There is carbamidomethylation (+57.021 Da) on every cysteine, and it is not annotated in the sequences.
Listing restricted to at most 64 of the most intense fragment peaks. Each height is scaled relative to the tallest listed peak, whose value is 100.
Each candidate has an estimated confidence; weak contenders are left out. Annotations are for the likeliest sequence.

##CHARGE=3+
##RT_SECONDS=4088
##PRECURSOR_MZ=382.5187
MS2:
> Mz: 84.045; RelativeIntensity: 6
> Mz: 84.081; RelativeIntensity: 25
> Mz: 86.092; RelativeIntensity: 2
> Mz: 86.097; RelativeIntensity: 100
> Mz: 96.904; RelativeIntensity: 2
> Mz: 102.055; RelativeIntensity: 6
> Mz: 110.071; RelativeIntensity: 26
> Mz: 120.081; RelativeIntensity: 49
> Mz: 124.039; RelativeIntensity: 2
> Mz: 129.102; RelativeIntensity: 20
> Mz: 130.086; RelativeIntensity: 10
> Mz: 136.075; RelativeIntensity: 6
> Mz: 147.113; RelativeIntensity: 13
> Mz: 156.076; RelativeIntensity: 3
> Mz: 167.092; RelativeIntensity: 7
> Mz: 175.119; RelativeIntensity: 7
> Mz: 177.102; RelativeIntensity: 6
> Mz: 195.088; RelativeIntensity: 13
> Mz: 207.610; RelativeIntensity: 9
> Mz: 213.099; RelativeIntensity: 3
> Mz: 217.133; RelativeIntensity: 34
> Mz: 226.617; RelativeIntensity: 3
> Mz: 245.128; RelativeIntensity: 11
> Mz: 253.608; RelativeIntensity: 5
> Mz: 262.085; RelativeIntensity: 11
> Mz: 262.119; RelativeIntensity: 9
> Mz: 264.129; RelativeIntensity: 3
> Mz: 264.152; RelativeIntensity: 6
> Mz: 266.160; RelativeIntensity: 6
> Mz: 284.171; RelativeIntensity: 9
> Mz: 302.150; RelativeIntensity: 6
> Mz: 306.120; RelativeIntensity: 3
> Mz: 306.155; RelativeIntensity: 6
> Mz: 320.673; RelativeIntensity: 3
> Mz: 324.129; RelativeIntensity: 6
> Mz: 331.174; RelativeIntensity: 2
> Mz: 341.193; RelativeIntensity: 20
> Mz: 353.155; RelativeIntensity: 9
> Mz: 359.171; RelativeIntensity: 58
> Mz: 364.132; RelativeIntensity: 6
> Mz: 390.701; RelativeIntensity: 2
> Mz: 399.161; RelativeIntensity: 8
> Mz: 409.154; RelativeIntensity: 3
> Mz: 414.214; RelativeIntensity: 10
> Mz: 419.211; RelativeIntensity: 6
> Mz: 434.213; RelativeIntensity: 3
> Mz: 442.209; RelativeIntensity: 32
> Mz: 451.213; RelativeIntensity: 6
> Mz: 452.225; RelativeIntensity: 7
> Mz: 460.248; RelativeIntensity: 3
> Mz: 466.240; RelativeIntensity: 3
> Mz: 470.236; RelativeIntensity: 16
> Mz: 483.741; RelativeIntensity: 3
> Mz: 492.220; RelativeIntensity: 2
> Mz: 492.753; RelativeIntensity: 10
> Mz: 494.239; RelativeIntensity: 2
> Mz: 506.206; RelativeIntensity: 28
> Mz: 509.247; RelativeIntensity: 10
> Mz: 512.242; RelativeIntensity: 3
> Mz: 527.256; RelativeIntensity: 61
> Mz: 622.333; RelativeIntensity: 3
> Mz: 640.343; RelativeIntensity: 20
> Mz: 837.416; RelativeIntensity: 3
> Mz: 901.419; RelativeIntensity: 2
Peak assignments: {"147.113": "y1", "284.171": "y2", "341.193": "y3", "470.236": "y4", "527.256": "y5", "264.129": "y5++", "640.343": "y6", "320.673": "y6++", "901.419": "y9", "451.213": "y9++", "245.128": "b2", "302.150": "b3", "359.171": "b4", "506.206": "b5", "129.102": "y1-H2O", "130.086": "y1-NH3", "266.160": "y2-H2O", "452.225": "y4-H2O", "226.617": "y4-H2O++", "509.247": "y5-H2O", "622.333": "y6-H2O", "837.416": "y9-CH4SO", "419.211": "y9-CH4SO++", "442.209": "y9-H2O++", "217.133": "a2", "331.174": "a4", "167.092": "int. GH-CO", "195.088": "int. GH", "262.085": "int. GGM[Oxidation]", "262.119": "int. FGG", "306.120": "int. EGH-H2O", "324.129": "int. EGH", "409.154": "int. FGGM[Oxidation]", "84.045": "imm(E-H2O)", "84.081": "imm(K-NH3)", "86.097": "imm(L/I)", "102.055": "imm(E)", "110.071": "imm(H)", "120.081": "imm(F)"}
Candidate sequences:
- PFGGM[Oxidation]LGEGHK 99%
Monoisotopic mass: 1144.5335 Da
Precursor error: +0.6 ppm
Intensity explained: 84%
Cleavages seen: 9 of 10
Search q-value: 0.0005
Residues the ladder does not order: P1-F2

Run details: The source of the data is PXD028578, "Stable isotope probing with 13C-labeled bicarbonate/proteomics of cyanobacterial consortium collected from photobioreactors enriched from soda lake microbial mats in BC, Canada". The sample under study is from Phormidium sp. OSCR. enzyme=trypsin. For these measurements the instrument was Q Exactive and fragmentation was done by HCD.